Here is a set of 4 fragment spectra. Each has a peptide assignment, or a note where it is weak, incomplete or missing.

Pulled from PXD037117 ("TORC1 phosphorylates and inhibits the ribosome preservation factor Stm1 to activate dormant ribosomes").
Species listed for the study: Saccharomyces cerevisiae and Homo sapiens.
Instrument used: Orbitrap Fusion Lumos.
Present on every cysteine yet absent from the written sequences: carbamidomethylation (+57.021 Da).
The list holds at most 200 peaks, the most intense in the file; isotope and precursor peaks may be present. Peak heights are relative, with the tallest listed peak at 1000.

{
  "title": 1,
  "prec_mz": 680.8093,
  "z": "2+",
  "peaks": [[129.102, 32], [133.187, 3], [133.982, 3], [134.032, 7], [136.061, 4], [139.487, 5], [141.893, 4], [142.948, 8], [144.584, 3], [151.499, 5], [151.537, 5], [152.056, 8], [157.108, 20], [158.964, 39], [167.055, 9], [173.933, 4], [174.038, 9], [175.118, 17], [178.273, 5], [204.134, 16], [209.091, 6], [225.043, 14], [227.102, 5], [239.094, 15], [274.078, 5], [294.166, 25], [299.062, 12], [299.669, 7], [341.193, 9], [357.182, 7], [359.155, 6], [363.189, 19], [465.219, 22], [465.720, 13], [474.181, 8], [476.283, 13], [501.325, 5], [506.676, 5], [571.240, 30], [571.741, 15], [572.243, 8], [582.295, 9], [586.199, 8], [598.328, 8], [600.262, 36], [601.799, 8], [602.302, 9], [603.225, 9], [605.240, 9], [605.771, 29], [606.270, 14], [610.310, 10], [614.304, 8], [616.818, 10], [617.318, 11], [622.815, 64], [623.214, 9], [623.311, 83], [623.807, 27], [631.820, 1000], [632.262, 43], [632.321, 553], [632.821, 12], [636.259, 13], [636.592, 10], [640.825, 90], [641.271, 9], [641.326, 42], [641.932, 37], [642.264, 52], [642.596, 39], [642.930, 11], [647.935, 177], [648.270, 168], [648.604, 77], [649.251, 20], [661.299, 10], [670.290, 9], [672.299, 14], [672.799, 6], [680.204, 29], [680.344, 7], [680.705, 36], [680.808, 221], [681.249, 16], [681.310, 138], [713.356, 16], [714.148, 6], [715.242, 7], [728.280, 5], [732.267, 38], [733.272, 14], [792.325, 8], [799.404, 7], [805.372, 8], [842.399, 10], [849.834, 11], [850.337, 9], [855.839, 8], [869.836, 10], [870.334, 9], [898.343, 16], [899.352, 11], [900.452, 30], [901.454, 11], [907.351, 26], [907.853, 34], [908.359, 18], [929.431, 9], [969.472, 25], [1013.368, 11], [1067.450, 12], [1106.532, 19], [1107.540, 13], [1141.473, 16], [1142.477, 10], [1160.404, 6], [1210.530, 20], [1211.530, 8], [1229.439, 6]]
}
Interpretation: RHS(ph)TGHELSTR
Confidence in the match: probable
Competing matches: RHST(ph)GHELSTR (unlikely)
Same sequence; the site is what is uncertain.
Matched intensity: 52% | Cleavages seen: 5 of 10 | Observed mass: 1359.604 Da
Peaks accounted for (first sequence):
- y1-H2O, 157.108
- y1, 175.118
- b2, 294.166
- y4, 476.283
- precursor-H3PO4++, 631.820
- precursor-H3PO4++ 13C, 632.321
- precursor-H3PO4++ 13C2, 632.821
- precursor-NH3++, 672.299
- precursor-NH3++ 13C, 672.799
- precursor++, 680.808
- precursor++ 13C, 681.310
- y7, 799.404
- y8, 900.452
- y8 13C, 901.454
- y9-H3PO4, 969.472
- y9, 1067.450
- y10-H3PO4, 1106.532
- y10-H3PO4 13C, 1107.540

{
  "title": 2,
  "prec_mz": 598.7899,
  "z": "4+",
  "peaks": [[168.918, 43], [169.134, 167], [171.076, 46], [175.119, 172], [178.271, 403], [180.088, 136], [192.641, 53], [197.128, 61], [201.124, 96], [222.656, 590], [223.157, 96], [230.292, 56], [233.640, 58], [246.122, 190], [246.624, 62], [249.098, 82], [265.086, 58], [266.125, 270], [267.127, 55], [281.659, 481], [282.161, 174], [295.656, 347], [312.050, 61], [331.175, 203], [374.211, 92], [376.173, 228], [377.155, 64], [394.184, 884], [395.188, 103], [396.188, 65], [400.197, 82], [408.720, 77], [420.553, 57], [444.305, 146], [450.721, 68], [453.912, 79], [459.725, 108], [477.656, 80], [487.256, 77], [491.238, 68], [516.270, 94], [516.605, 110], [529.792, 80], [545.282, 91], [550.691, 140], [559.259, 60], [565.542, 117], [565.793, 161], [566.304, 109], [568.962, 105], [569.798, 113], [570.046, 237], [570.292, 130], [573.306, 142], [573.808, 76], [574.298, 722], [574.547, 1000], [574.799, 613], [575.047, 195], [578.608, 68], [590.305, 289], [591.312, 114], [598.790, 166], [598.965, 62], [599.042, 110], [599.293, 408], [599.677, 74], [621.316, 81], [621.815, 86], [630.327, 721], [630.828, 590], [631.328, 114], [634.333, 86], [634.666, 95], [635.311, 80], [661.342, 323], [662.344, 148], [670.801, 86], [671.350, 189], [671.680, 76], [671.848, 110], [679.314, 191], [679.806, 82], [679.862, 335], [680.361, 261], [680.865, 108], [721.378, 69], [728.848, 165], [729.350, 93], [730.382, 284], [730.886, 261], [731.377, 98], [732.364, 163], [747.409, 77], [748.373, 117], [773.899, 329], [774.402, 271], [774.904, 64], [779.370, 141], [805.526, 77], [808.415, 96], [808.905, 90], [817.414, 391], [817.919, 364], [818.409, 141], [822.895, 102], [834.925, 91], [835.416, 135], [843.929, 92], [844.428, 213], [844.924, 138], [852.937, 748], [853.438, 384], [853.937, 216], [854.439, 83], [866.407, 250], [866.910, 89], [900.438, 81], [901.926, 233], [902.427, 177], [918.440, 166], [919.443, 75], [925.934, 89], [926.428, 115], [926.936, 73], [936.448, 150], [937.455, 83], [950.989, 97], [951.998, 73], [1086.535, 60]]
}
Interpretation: HQQPVASSTVNSNKS(ph)STDIRR
Confidence in the match: likely
Competing matches: HQQPVASSTVNSNKSS(ph)TDIRR (unlikely); HQQPVASSTVNS(ph)NKSSTDIRR (unlikely)
Same sequence; the site is what is uncertain.
Observed mass: 2391.130 Da
Peaks accounted for (first sequence):
- int(PV-CO), 169.134
- y1, 175.119
- int(PV), 197.128
- int(TV), 201.124
- y3++, 222.656
- y3++ 13C, 223.157
- b4++, 246.122
- b4++ 13C, 246.624
- b2-NH3, 249.098
- b2, 266.125
- b2 13C, 267.127
- b5++, 295.656
- b6++, 331.175
- y6++, 374.211
- b3-H2O, 376.173
- b3-NH3, 377.155
- b3, 394.184
- b3 13C, 395.188
- y7-H3PO4++, 408.720
- y3, 444.305
- b9-H2O++, 459.725
- b4, 491.238
- y9-H3PO4++, 529.792
- y10-H3PO4++, 573.306
- y10-H3PO4++ 13C, 573.808
- precursor-H3PO4++++, 574.298
- precursor-H3PO4++++ 13C, 574.547
- precursor-H3PO4++++ 13C2, 574.799
- precursor-H3PO4++++ 13C3, 575.047
- b5, 590.305
- b5 13C, 591.312
- precursor++++, 598.790
- precursor++++ 13C, 599.042
- y11-H3PO4++, 630.327
- y11-H3PO4++ 13C, 630.828
- y11-H3PO4++ 13C2, 631.328
- b6, 661.342
- b6 13C, 662.344
- y11-NH3++, 670.801
- y11++, 679.314
- y11++ 13C, 679.806
- y12-H3PO4++, 679.862
- y12-H3PO4++ 13C, 680.361
- y12-H3PO4++ 13C2, 680.865
- y12++, 728.848
- y12++ 13C, 729.350
- y6, 747.409
- b7, 748.373
- y14-H3PO4++, 773.899
- y14-H3PO4++ 13C, 774.402
- y14-H3PO4++ 13C2, 774.904
- y13++, 779.370
- y14++, 822.895
- y16-H3PO4++, 852.937
- y16-H3PO4++ 13C, 853.438
- y16-H3PO4++ 13C2, 853.937
- y16-H3PO4++ 13C3, 854.439
- y15++, 866.407
- y15++ 13C, 866.910
- y16++, 901.926
- y16++ 13C, 902.427
- b9-H2O, 918.440
- b9-H2O 13C, 919.443
- b18-H3PO4++, 925.934
- b18-H3PO4++ 13C, 926.428
- b18-H3PO4++ 13C2, 926.936
- b9, 936.448
- b9 13C, 937.455
- y18-H3PO4++, 950.989

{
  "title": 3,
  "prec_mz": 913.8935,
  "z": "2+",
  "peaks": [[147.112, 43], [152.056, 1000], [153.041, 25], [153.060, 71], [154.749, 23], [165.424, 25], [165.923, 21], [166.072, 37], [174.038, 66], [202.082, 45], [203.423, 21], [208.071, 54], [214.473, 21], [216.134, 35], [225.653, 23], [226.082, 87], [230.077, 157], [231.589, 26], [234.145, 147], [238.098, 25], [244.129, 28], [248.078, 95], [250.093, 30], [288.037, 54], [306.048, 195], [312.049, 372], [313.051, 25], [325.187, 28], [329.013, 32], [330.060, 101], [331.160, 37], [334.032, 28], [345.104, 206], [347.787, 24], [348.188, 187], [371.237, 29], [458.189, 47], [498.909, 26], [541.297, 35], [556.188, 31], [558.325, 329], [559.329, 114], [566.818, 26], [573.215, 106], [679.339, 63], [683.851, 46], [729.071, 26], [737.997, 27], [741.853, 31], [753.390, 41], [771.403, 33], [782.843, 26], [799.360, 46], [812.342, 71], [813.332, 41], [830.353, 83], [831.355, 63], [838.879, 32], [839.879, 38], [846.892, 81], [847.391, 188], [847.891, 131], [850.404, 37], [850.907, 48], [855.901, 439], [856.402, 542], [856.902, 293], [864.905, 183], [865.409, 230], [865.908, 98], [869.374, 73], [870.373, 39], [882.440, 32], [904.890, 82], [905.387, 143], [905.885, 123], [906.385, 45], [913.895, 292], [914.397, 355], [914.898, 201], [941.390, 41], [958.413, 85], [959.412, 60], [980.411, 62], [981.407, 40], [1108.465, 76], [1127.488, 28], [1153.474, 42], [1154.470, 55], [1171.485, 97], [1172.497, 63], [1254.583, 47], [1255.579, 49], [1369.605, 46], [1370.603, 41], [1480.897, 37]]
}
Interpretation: NDDLDKEQGSS(ph)PLNSK
Confidence in the match: likely
Competing matches: NDDLDKEQGS(ph)SPLNSK (unlikely)
Same sequence; the site is what is uncertain.
Observed mass: 1825.772 Da
Peaks accounted for (first sequence):
- y1, 147.112
- a2, 202.082
- y2-H2O, 216.134
- b2, 230.077
- y2, 234.145
- int(PLN), 325.187
- y3-NH3, 331.160
- b3, 345.104
- y3, 348.188
- b4, 458.189
- y5-NH3, 541.297
- b5-NH3, 556.188
- y5, 558.325
- y5 13C, 559.329
- b5, 573.215
- y13++, 741.853
- y8-H3PO4, 771.403
- y14++, 799.360
- b7-NH3, 813.332
- b7, 830.353
- b7 13C, 831.355
- precursor-H3PO4++, 864.905
- precursor-H3PO4++ 13C, 865.409
- precursor-H3PO4++ 13C2, 865.908
- y8, 869.374
- y8 13C, 870.373
- precursor-H2O++, 904.890
- precursor-NH3++, 905.387
- precursor-NH3++ 13C, 905.885
- precursor-NH3++ 13C2, 906.385
- precursor++, 913.895
- precursor++ 13C, 914.397
- precursor++ 13C2, 914.898
- b8-NH3, 941.390
- b8, 958.413
- b8 13C, 959.412
- y9-NH3, 980.411
- y9-NH3 13C, 981.407
- y10-H2O, 1108.465
- b11-H3PO4, 1171.485
- b11-H3PO4 13C, 1172.497
- y11, 1254.583
- y11 13C, 1255.579
- y12, 1369.605
- y12 13C, 1370.603

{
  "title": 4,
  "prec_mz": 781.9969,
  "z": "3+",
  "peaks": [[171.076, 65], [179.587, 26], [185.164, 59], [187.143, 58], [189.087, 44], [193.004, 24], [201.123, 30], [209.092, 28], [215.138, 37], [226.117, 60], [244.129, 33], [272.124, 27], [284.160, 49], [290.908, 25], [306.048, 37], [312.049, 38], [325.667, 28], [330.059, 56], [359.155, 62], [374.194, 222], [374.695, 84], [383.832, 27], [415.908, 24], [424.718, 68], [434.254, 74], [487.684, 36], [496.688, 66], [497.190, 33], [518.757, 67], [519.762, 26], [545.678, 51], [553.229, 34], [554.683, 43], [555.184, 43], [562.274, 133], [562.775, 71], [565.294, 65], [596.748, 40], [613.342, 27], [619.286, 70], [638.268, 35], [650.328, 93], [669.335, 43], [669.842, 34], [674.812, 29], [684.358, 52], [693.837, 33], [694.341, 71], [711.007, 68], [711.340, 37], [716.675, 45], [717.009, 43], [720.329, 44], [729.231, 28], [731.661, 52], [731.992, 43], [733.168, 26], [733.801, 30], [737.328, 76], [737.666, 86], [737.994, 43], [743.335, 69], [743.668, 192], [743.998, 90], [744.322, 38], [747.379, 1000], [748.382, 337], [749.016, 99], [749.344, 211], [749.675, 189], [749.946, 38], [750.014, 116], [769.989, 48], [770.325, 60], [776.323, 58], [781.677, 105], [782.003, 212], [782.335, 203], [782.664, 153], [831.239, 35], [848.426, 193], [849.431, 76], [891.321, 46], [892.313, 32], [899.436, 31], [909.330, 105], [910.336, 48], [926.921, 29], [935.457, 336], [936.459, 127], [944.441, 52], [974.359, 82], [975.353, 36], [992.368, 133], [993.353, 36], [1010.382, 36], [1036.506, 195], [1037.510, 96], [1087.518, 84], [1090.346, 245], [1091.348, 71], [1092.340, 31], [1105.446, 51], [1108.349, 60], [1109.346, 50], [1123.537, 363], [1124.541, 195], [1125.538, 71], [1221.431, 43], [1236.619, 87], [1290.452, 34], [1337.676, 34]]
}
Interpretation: DKDS(ph)NS(ph)SITISTSTPSEMRK
Confidence in the match: possible
Competing matches: DKDS(ph)NSS(ph)ITISTSTPSEMRK (unlikely); DKDSNS(ph)S(ph)ITISTSTPSEMRK (unlikely)
Same sequence; the site is what is uncertain.
Observed mass: 2342.969 Da
Peaks accounted for (first sequence):
- b3-H2O++, 171.076
- int(IT-CO), 187.143
- int(ST), 189.087
- int(SI), 201.123
- int(IT), 215.138
- b2-H2O, 226.117
- b2, 244.129
- y5++, 325.667
- b3, 359.155
- y6++, 374.194
- y6++ 13C, 374.695
- y7++, 424.718
- y3, 434.254
- y9++, 518.757
- b9-H2O++, 545.678
- b9++, 554.683
- b9++ 13C, 555.184
- y10++, 562.274
- y10++ 13C, 562.775
- y5, 650.328
- y12++, 669.335
- y12++ 13C, 669.842
- y6, 747.379
- y6 13C, 748.382
- precursor-NH3+++, 776.323
- precursor+++, 782.003
- precursor+++ 13C, 782.335
- precursor+++ 13C2, 782.664
- y7, 848.426
- y7 13C, 849.431
- b8-H3PO4, 909.330
- b8-H3PO4 13C, 910.336
- y8, 935.457
- y8 13C, 936.459
- b9-H3PO4, 1010.382
- y9, 1036.506
- y9 13C, 1037.510
- b9-H2O, 1090.346
- b9-H2O 13C, 1091.348
- b9-H2O 13C2, 1092.340
- b9, 1108.349
- b9 13C, 1109.346
- y10, 1123.537
- y10 13C, 1124.541
- y10 13C2, 1125.538
- b10, 1221.431
- y11, 1236.619
- b11-H2O, 1290.452
- y12, 1337.676